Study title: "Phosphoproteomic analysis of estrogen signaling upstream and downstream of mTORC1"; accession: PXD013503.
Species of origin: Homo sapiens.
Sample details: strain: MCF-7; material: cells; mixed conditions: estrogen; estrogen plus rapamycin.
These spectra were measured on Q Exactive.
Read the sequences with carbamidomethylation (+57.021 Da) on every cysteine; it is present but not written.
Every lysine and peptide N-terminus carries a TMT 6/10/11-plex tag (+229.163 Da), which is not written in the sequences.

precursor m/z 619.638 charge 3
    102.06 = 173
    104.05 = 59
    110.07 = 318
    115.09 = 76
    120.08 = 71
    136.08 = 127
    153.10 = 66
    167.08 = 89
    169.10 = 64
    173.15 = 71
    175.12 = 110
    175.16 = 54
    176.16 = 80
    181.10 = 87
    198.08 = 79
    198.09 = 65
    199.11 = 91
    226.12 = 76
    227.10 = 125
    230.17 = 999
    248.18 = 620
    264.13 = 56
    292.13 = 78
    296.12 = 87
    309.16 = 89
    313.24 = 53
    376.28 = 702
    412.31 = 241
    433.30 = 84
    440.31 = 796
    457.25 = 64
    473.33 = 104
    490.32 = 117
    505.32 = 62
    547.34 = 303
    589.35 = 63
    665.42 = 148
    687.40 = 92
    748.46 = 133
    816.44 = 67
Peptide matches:
1. PIPQT(ph)PES(ph)AGNK 99%
Formula: C69[13C]8H129N17[15N]2O29P2; Protein match: Nuclear pore complex protein Nup98-Nup96 (NUP98, P52948); Location: 666-677; Organism: Homo sapiens; Measured neutral mass: 1855.892 Da; Order taken from the database: P1-I2, P3-Q4, T5-A9
Labelled peaks: 376.28 is y1 | 490.32 is y2 | 547.34 is y3 | 440.31 is b2 | 665.42 is b4 | 687.40 is y5-H3PO4 | 816.44 is y6-H3PO4 | 457.25 is y7-H3PO4(2+) | 748.46 is b5-H3PO4 | 412.31 is a2 | 102.06 is Imm-E | 230.17 is whole tag